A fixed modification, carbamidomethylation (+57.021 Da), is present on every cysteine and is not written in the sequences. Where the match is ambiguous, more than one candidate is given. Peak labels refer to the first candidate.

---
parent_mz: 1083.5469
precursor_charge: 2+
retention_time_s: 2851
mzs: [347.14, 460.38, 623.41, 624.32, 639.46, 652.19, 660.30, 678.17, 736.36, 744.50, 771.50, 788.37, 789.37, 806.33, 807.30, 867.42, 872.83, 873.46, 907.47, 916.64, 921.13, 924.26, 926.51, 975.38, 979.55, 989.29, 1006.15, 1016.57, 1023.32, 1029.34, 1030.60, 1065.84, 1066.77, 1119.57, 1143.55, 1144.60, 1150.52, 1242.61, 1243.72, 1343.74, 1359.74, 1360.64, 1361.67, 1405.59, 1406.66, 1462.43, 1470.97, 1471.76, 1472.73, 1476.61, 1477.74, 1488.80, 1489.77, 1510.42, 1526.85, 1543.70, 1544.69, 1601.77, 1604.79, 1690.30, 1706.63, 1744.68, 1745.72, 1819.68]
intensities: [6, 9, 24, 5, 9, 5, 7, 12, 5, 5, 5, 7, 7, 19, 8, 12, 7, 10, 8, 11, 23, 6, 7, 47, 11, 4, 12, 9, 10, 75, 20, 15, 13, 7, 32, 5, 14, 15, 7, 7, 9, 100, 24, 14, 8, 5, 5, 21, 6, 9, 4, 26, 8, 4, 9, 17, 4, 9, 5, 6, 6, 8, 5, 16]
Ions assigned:
347.14  y3
460.38  y4
623.41  y5
736.36  y6
979.55  y9
1150.52  y11
1360.64  y13
1488.80  y14
1601.77  y15
926.51  y17^2
678.17  b6
806.33  b7
1016.57  b9
1359.74  b13
1543.70  b15
1706.63  b16
1819.68  b17
1343.74  y13-NH3
1471.76  y14-NH3
660.30  b6-H2O
788.37  b7-H2O
1526.85  b15-NH3
624.32  y5 isotope
1361.67  y13 isotope
1472.73  y14-NH3 isotope
1489.77  y14 isotope
1544.69  b15 isotope
Best candidate: SQVSYIQPLGNGDAIYIGDR
Est. probability: 0.99
Precursor error: +1.8 ppm
Precursor neutral mass: 2165.079 Da
Order not fixed by the main ion series: S1-V3, S4-Y5, P8-L9, G10-N11, G12-D13, G18-R20

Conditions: The sample was prepared from Verticillium longisporum. Supernatant proteins precipitated with TCA/acetone, separated by 12% SDS-PAGE, lanes cut into ten slices, in-gel trypsin digestion; C18 PepMap nano-LC with LTQ Velos Pro MS/MS; Proteome Discoverer Sequest/Mascot search, spectral counting. The sample: strain: Vl43; material: culture supernatant (exoproteome); medium: simulated xylem medium; time: 4 days in test medium after 4 days pre-culture. The protease here was trypsin. For these measurements the instrument was LTQ Orbitrap Velos and fragmentation was done by CID. Fragments were measured at unit resolution, so match them within 0.5 m/z.